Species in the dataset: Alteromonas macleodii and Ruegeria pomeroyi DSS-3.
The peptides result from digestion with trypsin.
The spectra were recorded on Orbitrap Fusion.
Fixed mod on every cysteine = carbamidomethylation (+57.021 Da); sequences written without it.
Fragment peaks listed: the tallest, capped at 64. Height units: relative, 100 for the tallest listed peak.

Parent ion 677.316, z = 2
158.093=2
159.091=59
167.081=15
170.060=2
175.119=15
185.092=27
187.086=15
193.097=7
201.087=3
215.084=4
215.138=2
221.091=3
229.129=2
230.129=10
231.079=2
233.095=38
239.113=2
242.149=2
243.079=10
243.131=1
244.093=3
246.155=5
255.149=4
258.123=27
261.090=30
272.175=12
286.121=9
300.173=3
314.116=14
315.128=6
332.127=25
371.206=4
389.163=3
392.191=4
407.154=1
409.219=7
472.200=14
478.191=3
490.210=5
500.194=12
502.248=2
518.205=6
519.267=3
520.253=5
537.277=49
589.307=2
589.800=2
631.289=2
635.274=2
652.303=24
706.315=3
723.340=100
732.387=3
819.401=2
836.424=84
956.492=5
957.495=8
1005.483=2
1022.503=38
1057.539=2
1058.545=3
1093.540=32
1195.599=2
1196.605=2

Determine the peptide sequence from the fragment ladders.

The precursor has m/z 677.316 and charge 2+, which gives a neutral mass of 1352.617 Da.

From the C-terminus, the y series, with water plus one proton (19.018) as its origin:
y1 175.119: +156.101 = R
y2 246.155: +71.036 = A
y3 409.219: +163.064 = Y
y4 537.277: +128.058 = Q
y5 652.303: +115.026 = D
y6 723.340: +71.037 = A
y7 836.424: +113.084 = L/I
y8 1022.503: +186.079 = W
y9 1093.540: +71.037 = A
How far from the last y ion to MH+? 260.08 = a gap that fits E + M (order open)

b series, read from the N-terminus, starting from a proton (1.007):
b2 261.090: +260.083 = a gap that fits E + M (order open)
b3 332.127: +71.037 = A
b4 518.205: +186.078 = W
b5 631.289: +113.084 = L/I

Partial sequence: <260.083>AWLADQYAR. Leu and Ile weigh the same, so both are written L.

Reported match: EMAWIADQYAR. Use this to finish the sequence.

The gap of 260.083 is EM, calculated 260.083.
The peptide's calculated mass is 1352.618 Da.

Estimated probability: 0.99
Fragment ions:
175.119	y1
246.155	y2
409.219	y3
537.277	y4
652.303	y5
723.340	y6
836.424	y7
1022.503	y8
1093.540	y9
261.090	b2
332.127	b3
518.205	b4
631.289	b5
158.093	y1-NH3
229.129	y2-NH3
392.191	y3-NH3
519.267	y4-H2O
520.253	y4-NH3
635.274	y5-NH3
706.315	y6-NH3
819.401	y7-NH3
1005.483	y8-NH3
243.079	b2-H2O
314.116	b3-H2O
500.194	b4-H2O
233.095	a2
490.210	a4
230.129	internal AW-CO
244.093	internal DQ
258.123	internal AW
315.128	internal ADQ
371.206	internal AWI
389.163	internal MAW
407.154	internal DQY
478.191	internal ADQY
502.248	internal MAWI
159.091	Imm-W